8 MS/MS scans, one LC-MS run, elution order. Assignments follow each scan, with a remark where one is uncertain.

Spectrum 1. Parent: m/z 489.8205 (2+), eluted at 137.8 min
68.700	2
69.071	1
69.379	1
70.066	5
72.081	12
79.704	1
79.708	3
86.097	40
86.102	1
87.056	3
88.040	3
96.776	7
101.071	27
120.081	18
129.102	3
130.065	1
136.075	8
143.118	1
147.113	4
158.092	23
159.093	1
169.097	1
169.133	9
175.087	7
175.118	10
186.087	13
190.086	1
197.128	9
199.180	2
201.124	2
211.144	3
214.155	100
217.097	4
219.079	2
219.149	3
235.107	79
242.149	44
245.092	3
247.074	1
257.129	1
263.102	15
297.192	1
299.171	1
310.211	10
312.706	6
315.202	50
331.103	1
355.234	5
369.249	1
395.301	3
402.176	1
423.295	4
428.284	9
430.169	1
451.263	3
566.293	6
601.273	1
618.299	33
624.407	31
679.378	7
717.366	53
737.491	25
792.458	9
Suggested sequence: (+57.02)-AILPVLPAK
Assignment confidence: toss-up
Peak labels:
68.700	2	?
69.071	1	?
69.379	1	?
70.066	5	imm. P
72.081	12	imm. V
79.704	1	?
79.708	3	?
86.097	40	imm. L/I
86.102	1	?
87.056	3	?
88.040	3	?
96.776	7	?
101.071	27	a(1)
120.081	18	?
129.102	3	y(1)-18
130.065	1	?
136.075	8	?
143.118	1	?
147.113	4	y(1)
158.092	23	?
159.093	1	?
169.097	1	internal-PA
169.133	9	internal-PV-28
175.087	7	?
175.118	10	?
186.087	13	?
190.086	1	?
197.128	9	internal-PV
199.180	2	?
201.124	2	y(2)-17
211.144	3	internal-LP
214.155	100	a(2)
217.097	4	?
219.079	2	?
219.149	3	?
235.107	79	?
242.149	44	b(2)
245.092	3	?
247.074	1	?
257.129	1	?
263.102	15	?
297.192	1	y(3)-18
299.171	1	?
310.211	10	internal-LPV
312.706	6	y(6)^2+
315.202	50	y(3)
331.103	1	?
355.234	5	b(3)
369.249	1	y(7)^2+
395.301	3	?
402.176	1	?
423.295	4	internal-ILPV
428.284	9	y(4)
430.169	1	?
451.263	3	?
566.293	6	?
601.273	1	?
618.299	33	?
624.407	31	y(6)
679.378	7	?
717.366	53	?
737.491	25	y(7)
792.458	9	?

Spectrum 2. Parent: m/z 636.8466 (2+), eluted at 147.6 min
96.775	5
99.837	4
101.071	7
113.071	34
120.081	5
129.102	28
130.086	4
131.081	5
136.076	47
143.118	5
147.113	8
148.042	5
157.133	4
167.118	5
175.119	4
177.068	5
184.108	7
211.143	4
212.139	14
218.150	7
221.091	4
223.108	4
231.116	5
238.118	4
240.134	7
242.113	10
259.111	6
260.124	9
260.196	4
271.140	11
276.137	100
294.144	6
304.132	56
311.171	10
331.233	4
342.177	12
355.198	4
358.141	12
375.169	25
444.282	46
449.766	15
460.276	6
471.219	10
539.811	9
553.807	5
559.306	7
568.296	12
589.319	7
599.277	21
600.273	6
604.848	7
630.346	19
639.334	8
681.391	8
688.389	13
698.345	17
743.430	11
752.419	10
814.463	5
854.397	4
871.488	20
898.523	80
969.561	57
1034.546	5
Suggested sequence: (+57.02)-M(+15.99)VAPIVEEIAK
Assignment confidence: long shot
Peak labels:
96.775	5	?
99.837	4	?
101.071	7	?
113.071	34	?
120.081	5	?
129.102	28	y(1)-18
130.086	4	y(1)-17
131.081	5	?
136.076	47	?
143.118	5	?
147.113	8	y(1)
148.042	5	?
157.133	4	?
167.118	5	?
175.119	4	?
177.068	5	a(1)
184.108	7	?
211.143	4	internal-PI
212.139	14	?
218.150	7	y(2)
221.091	4	?
223.108	4	?
231.116	5	?
238.118	4	?
240.134	7	b(2)-64
242.113	10	?
259.111	6	?
260.124	9	?
260.196	4	?
271.140	11	?
276.137	100	a(2)
294.144	6	?
304.132	56	b(2)
311.171	10	b(3)-64
331.233	4	y(3)
342.177	12	?
355.198	4	?
358.141	12	?
375.169	25	b(3)
444.282	46	?
449.766	15	y(8)^2+
460.276	6	y(4)
471.219	10	?
539.811	9	?
553.807	5	?
559.306	7	?
568.296	12	internal-PIVEE
589.319	7	y(5)
599.277	21	?
600.273	6	?
604.848	7	prec-64^2+
630.346	19	?
639.334	8	?
681.391	8	?
688.389	13	y(6)
698.345	17	?
743.430	11	?
752.419	10	?
814.463	5	?
854.397	4	?
871.488	20	?
898.523	80	y(8)
969.561	57	y(9)
1034.546	5	?

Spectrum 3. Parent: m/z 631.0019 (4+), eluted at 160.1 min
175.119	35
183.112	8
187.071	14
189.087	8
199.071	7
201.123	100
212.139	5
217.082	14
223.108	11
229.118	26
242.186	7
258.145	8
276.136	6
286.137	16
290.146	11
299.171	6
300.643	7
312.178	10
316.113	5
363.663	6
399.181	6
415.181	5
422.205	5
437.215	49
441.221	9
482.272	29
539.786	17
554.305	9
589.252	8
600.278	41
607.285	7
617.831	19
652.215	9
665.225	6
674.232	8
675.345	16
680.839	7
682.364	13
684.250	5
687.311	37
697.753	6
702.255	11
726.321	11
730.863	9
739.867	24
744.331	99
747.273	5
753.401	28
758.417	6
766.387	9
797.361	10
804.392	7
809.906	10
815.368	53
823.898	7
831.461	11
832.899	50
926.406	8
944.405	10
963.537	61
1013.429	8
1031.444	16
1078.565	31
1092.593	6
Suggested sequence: KM(+15.99)ETTQGDC(+57.02)SALVSEAGSYFDR with an iron(III) ion in place of three protons (+52.911 Da); the site is not settled
Assignment confidence: very likely
Peak labels:
175.119	35	y(1)
183.112	8	?
187.071	14	?
189.087	8	?
199.071	7	?
201.123	100	?
212.139	5	b(2)-64
217.082	14	?
223.108	11	?
229.118	26	?
242.186	7	?
258.145	8	?
276.136	6	b(2)
286.137	16	?
290.146	11	y(2)
299.171	6	?
300.643	7	y(4)^2+
312.178	10	?
316.113	5	?
363.663	6	y(6)-18^2+
399.181	6	y(7)-18^2+
415.181	5	?
422.205	5	?
437.215	49	y(3)
441.221	9	?
482.272	29	?
539.786	17	?
554.305	9	?
589.252	8	?
600.278	41	y(4)
607.285	7	?
617.831	19	?
652.215	9	?
665.225	6	?
674.232	8	?
675.345	16	?
680.839	7	?
682.364	13	?
684.250	5	?
687.311	37	y(5)
697.753	6	?
702.255	11	?
726.321	11	y(6)-18
730.863	9	?
739.867	24	?
744.331	99	y(6)
747.273	5	?
753.401	28	?
758.417	6	?
766.387	9	?
797.361	10	y(7)-18
804.392	7	?
809.906	10	?
815.368	53	y(7)
823.898	7	?
831.461	11	?
832.899	50	?
926.406	8	y(8)-18
944.405	10	y(8)
963.537	61	?
1013.429	8	y(9)-18
1031.444	16	y(9)
1078.565	31	?
1092.593	6	?

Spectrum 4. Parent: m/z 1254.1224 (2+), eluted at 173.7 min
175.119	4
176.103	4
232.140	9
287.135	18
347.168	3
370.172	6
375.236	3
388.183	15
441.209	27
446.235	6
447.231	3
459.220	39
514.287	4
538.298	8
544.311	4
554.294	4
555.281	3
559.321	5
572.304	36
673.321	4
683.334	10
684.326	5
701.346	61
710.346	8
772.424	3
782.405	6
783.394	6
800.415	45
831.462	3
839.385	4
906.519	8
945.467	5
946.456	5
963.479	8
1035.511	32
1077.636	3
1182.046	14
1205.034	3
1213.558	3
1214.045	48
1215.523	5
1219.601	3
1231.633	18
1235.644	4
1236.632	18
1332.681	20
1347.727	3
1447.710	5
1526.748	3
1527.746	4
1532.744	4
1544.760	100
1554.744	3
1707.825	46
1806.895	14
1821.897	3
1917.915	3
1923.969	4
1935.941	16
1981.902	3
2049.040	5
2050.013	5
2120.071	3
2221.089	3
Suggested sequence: (+57.02)-TQTAIEVYPDTPVPVEGDYSLR
Assignment confidence: toss-up
Peak labels:
175.119	4	y(1)
176.103	4	?
232.140	9	?
287.135	18	b(2)
347.168	3	?
370.172	6	b(3)-18
375.236	3	y(3)
388.183	15	b(3)
441.209	27	b(4)-18
446.235	6	?
447.231	3	?
459.220	39	b(4)
514.287	4	?
538.298	8	y(4)
544.311	4	a(5)
554.294	4	b(5)-18
555.281	3	b(5)-17
559.321	5	?
572.304	36	b(5)
673.321	4	?
683.334	10	b(6)-18
684.326	5	b(6)-17
701.346	61	b(6)
710.346	8	y(6)
772.424	3	a(7)
782.405	6	b(7)-18
783.394	6	b(7)-17
800.415	45	b(7)
831.462	3	?
839.385	4	y(7)
906.519	8	?
945.467	5	b(8)-18
946.456	5	b(8)-17
963.479	8	b(8)
1035.511	32	y(9)
1077.636	3	?
1182.046	14	?
1205.034	3	?
1213.558	3	?
1214.045	48	?
1215.523	5	?
1219.601	3	?
1231.633	18	y(11)
1235.644	4	?
1236.632	18	?
1332.681	20	y(12)
1347.727	3	?
1447.710	5	y(13)
1526.748	3	y(14)-18
1527.746	4	y(14)-17
1532.744	4	?
1544.760	100	y(14)
1554.744	3	?
1707.825	46	y(15)
1806.895	14	y(16)
1821.897	3	?
1917.915	3	y(17)-18
1923.969	4	?
1935.941	16	y(17)
1981.902	3	?
2049.040	5	?
2050.013	5	?
2120.071	3	y(19)
2221.089	3	y(20)

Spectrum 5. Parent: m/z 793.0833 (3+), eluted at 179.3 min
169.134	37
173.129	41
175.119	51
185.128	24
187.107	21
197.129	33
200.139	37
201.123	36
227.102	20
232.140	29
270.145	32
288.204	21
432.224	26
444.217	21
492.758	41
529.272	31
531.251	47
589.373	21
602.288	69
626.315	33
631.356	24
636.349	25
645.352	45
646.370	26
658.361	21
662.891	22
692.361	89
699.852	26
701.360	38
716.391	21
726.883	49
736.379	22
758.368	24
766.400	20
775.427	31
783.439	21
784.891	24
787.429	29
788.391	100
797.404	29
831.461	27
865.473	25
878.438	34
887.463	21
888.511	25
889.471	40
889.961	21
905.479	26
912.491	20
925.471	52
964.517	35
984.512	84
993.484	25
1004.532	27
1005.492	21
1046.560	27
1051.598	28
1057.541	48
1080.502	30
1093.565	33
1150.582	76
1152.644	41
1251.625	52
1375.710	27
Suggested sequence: N(+0.98)LPPETDILVLNPNTSGANQIR
Assignment confidence: toss-up
Could also be: NLPPETDILVLN(+0.98)PNTSGANQIR, long shot
Peak labels, assuming the first:
169.134	37	?
173.129	41	?
175.119	51	y(1)
185.128	24	?
187.107	21	?
197.129	33	?
200.139	37	?
201.123	36	a(2)
227.102	20	?
232.140	29	?
270.145	32	?
288.204	21	y(2)
432.224	26	?
444.217	21	?
492.758	41	?
529.272	31	y(10)^2+
531.251	47	?
589.373	21	?
602.288	69	?
626.315	33	?
631.356	24	?
636.349	25	?
645.352	45	?
646.370	26	?
658.361	21	y(6)
662.891	22	?
692.361	89	y(13)^2+
699.852	26	?
701.360	38	?
716.391	21	?
726.883	49	?
736.379	22	?
758.368	24	?
766.400	20	?
775.427	31	?
783.439	21	?
784.891	24	?
787.429	29	?
788.391	100	?
797.404	29	?
831.461	27	?
865.473	25	?
878.438	34	?
887.463	21	?
888.511	25	?
889.471	40	?
889.961	21	?
905.479	26	?
912.491	20	?
925.471	52	?
964.517	35	?
984.512	84	?
993.484	25	?
1004.532	27	?
1005.492	21	?
1046.560	27	?
1051.598	28	?
1057.541	48	y(10)
1080.502	30	?
1093.565	33	b(10)
1150.582	76	?
1152.644	41	?
1251.625	52	?
1375.710	27	?

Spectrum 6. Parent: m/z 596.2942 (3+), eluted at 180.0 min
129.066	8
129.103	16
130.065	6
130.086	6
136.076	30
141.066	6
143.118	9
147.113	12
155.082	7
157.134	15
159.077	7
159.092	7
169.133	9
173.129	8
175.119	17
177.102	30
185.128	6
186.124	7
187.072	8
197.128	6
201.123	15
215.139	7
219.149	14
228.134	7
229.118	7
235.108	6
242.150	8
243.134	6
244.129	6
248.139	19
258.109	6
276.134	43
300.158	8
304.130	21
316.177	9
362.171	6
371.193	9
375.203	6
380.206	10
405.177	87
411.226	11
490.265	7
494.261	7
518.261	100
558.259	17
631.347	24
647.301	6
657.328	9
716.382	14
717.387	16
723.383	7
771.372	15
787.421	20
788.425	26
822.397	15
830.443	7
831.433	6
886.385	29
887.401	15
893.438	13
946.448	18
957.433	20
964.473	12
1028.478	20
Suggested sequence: (+57.02)-FAELIQAADNVM(+15.99)TYK
Assignment confidence: likely
Peak labels:
129.066	8	?
129.103	16	y(1)-18
130.065	6	?
130.086	6	y(1)-17
136.076	30	imm. Y
141.066	6	?
143.118	9	?
147.113	12	y(1)
155.082	7	?
157.134	15	?
159.077	7	internal-AD-28
159.092	7	?
169.133	9	?
173.129	8	?
175.119	17	?
177.102	30	a(1)
185.128	6	?
186.124	7	?
187.072	8	internal-AD
197.128	6	?
201.123	15	?
215.139	7	internal-EL-28
219.149	14	?
228.134	7	?
229.118	7	?
235.108	6	?
242.150	8	internal-IQ
243.134	6	internal-EL
244.129	6	?
248.139	19	a(2)
258.109	6	internal-AAD
276.134	43	b(2)
300.158	8	?
304.130	21	?
316.177	9	?
362.171	6	?
371.193	9	?
375.203	6	?
380.206	10	?
405.177	87	b(3)
411.226	11	y(3)
490.265	7	a(4)
494.261	7	y(4)-64
518.261	100	b(4)
558.259	17	y(4)
631.347	24	b(5)
647.301	6	?
657.328	9	y(5)
716.382	14	?
717.387	16	?
723.383	7	?
771.372	15	y(6)
787.421	20	?
788.425	26	?
822.397	15	y(7)-64
830.443	7	b(7)
831.433	6	?
886.385	29	?
887.401	15	?
893.438	13	y(8)-64
946.448	18	?
957.433	20	y(8)
964.473	12	y(9)-64
1028.478	20	y(9)

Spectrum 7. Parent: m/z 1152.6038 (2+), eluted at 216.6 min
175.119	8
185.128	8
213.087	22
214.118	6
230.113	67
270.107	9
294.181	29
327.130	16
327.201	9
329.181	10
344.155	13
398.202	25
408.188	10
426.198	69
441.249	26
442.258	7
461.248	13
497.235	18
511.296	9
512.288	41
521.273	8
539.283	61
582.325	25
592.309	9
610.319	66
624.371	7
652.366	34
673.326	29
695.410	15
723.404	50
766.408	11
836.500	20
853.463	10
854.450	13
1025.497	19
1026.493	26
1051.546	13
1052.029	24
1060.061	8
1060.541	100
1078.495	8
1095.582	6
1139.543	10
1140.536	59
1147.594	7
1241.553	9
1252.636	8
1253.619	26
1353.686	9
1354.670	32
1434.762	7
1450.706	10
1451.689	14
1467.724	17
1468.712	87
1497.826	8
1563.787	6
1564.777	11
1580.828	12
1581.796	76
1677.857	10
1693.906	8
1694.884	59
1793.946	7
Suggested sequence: ALPDGGVIINTLN(+0.98)GDQNVAFFK
Assignment confidence: toss-up
Could also be: ALPDGGVIINTLNGDQN(+0.98)VAFFK, long shot; ALPDGGVIINTLNGDQ(+0.98)NVAFFK, long shot
Too few site-determining ions to place the modification firmly.
Peak labels, assuming the first:
175.119	8	?
185.128	8	b(2)
213.087	22	internal-PD
214.118	6	internal-NV
230.113	67	?
270.107	9	internal-PDG
294.181	29	y(2)
327.130	16	internal-PDGG
327.201	9	internal-GGVI
329.181	10	internal-INT
344.155	13	?
398.202	25	?
408.188	10	?
426.198	69	internal-PDGGV
441.249	26	y(3)
442.258	7	?
461.248	13	?
497.235	18	?
511.296	9	?
512.288	41	y(4)
521.273	8	?
539.283	61	internal-PDGGVI
582.325	25	a(7)
592.309	9	b(7)-18
610.319	66	b(7)
624.371	7	?
652.366	34	?
673.326	29	?
695.410	15	a(8)
723.404	50	b(8)
766.408	11	?
836.500	20	b(9)
853.463	10	y(7)
854.450	13	?
1025.497	19	y(9)
1026.493	26	?
1051.546	13	y(20)-18^2+
1052.029	24	y(20)-17^2+
1060.061	8	?
1060.541	100	y(20)^2+
1078.495	8	?
1095.582	6	?
1139.543	10	?
1140.536	59	y(10)
1147.594	7	?
1241.553	9	?
1252.636	8	?
1253.619	26	y(11)
1353.686	9	?
1354.670	32	y(12)
1434.762	7	?
1450.706	10	y(13)-18
1451.689	14	y(13)-17
1467.724	17	?
1468.712	87	y(13)
1497.826	8	?
1563.787	6	y(14)-18
1564.777	11	y(14)-17
1580.828	12	?
1581.796	76	y(14)
1677.857	10	y(15)-17
1693.906	8	?
1694.884	59	y(15)
1793.946	7	y(16)

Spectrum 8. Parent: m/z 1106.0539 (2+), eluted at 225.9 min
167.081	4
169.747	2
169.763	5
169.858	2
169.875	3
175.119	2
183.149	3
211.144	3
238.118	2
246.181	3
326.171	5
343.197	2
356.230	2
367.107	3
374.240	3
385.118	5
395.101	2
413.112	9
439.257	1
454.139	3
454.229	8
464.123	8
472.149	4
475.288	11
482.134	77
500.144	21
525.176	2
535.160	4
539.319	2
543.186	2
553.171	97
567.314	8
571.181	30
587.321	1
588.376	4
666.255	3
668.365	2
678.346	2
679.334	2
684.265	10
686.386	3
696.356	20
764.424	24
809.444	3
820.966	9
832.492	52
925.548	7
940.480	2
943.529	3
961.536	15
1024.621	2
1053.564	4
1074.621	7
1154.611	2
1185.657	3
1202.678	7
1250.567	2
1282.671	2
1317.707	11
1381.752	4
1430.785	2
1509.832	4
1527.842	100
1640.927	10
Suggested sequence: C(+39.99)DGPSALPLDQLEPFLTQVK
Assignment confidence: likely
Peak labels:
167.081	4	?
169.747	2	?
169.763	5	?
169.858	2	?
169.875	3	?
175.119	2	?
183.149	3	internal-LP-28
211.144	3	internal-LP
238.118	2	?
246.181	3	y(2)
326.171	5	internal-PLD
343.197	2	internal-LTQ
356.230	2	y(3)-18
367.107	3	?
374.240	3	y(3)
385.118	5	a(4)
395.101	2	b(4)-18
413.112	9	b(4)
439.257	1	internal-LPLD
454.139	3	?
454.229	8	internal-PLDQ
464.123	8	?
472.149	4	a(5)
475.288	11	y(4)
482.134	77	b(5)-18
500.144	21	b(5)
525.176	2	?
535.160	4	?
539.319	2	?
543.186	2	a(6)
553.171	97	b(6)-18
567.314	8	internal-PLDQL
571.181	30	b(6)
587.321	1	internal-PFLTQ
588.376	4	y(5)
666.255	3	b(7)-18
668.365	2	?
678.346	2	?
679.334	2	?
684.265	10	b(7)
686.386	3	internal-PFLTQV
696.356	20	internal-PLDQLE
764.424	24	y(13)^2+
809.444	3	?
820.966	9	y(14)^2+
832.492	52	y(7)
925.548	7	?
940.480	2	?
943.529	3	y(8)-18
961.536	15	y(8)
1024.621	2	?
1053.564	4	?
1074.621	7	y(9)
1154.611	2	?
1185.657	3	y(10)-17
1202.678	7	y(10)
1250.567	2	b(12)
1282.671	2	?
1317.707	11	y(11)
1381.752	4	?
1430.785	2	y(12)
1509.832	4	y(13)-18
1527.842	100	y(13)
1640.927	10	y(14)

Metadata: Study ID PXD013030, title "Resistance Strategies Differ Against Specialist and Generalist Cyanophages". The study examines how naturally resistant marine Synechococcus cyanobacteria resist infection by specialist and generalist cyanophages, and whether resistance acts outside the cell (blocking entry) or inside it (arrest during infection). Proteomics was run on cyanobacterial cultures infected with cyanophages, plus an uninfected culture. Proteolytic enzyme: trypsin. Run on Q Exactive, fragmented with HCD.